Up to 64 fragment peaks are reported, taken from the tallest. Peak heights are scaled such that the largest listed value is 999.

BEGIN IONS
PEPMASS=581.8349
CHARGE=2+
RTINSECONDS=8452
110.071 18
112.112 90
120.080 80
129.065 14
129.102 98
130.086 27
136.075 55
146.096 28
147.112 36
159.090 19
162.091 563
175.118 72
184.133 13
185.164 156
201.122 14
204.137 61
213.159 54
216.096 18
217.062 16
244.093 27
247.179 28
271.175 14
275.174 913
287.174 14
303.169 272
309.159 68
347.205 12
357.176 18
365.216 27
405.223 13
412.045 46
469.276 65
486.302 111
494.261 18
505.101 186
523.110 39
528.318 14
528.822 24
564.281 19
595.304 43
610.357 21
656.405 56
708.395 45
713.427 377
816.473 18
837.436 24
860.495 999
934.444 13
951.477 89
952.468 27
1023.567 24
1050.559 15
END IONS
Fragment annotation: 860.495 = y8 | 275.174 = a2 | 713.427 = y7 | 303.169 = b2 | 486.302 = y4 | 112.112 = a1 | 120.080 = immonium F | 175.118 = y1 | 469.276 = y4-NH3 | 656.405 = y6 | 136.075 = immonium Y | 1023.567 = y9 | 564.281 = b5 | 271.175 = y2-NH3
Possible identities: {"[+26.0157]-IYFGGLPTLR": 0.85}
Mods: an acetaldehyde adduct on the N-terminus | Matched intensity: 62% | Bond coverage: 7 of 9 | Protein match: Laminin subunit alpha-2 (LAMA2, P24043) | Protein positions: 2468-2477 | Precursor neutral mass: 1161.655 Da | Order not shown by the fragments: P7-L9

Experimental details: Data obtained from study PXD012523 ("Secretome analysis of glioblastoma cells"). The sample material stems from Homo sapiens. Conditions of this sample: strain: LN308 glioblastoma cell line; material: conditioned medium (secretome); medium: serum-free DMEM; extract: ethanol-precipitated proteins, tryptic digest. Peptides were produced with trypsin as the protease. MS instrument: Q Exactive.